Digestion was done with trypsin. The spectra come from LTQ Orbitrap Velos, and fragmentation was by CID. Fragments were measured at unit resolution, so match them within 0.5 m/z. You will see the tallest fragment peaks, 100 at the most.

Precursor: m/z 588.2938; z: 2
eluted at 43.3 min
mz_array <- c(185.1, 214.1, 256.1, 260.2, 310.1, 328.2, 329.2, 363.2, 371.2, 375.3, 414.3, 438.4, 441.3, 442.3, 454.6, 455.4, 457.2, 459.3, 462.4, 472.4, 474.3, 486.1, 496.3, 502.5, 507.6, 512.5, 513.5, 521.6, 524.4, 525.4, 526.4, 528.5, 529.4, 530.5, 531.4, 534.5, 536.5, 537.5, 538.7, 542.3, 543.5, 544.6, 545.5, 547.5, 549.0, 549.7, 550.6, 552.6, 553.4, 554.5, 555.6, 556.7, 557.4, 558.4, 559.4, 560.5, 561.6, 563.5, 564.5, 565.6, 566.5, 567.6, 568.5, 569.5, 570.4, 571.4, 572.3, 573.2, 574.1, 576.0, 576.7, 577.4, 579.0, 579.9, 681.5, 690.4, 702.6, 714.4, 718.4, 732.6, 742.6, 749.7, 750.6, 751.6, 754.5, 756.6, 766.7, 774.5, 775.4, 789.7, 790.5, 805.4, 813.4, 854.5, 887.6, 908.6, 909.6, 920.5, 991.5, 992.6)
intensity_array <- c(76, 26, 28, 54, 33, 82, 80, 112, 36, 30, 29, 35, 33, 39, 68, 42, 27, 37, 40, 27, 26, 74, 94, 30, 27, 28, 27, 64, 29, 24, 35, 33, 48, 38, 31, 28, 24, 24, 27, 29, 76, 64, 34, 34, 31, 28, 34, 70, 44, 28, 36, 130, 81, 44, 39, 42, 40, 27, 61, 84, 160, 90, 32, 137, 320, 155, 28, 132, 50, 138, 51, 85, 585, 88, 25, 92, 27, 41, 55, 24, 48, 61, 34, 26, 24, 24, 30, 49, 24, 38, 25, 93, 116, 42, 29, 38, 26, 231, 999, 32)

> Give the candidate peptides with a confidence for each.
1. AIADDLDVSEK: 99%

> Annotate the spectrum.
185.1: b2; 256.1: b3; 363.2: y3; 371.2: b4; 462.4: y4; 496.3: y9(2+); 577.4: y5; 579.0: precursor-H2O(2+); 690.4: y6; 714.4: b7; 805.4: y7; 813.4: b8; 920.5: y8; 991.5: y9; 992.6: y9+i

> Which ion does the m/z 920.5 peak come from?
The ion y8 accounts for m/z 920.5: the last 8 residues (DDLDVSEK), charge 1+.

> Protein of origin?
Transcription antiterminator, PTS operon regulator (CD630_30160, Q184K6), residues 29 to 39.

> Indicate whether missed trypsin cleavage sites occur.
No site was missed.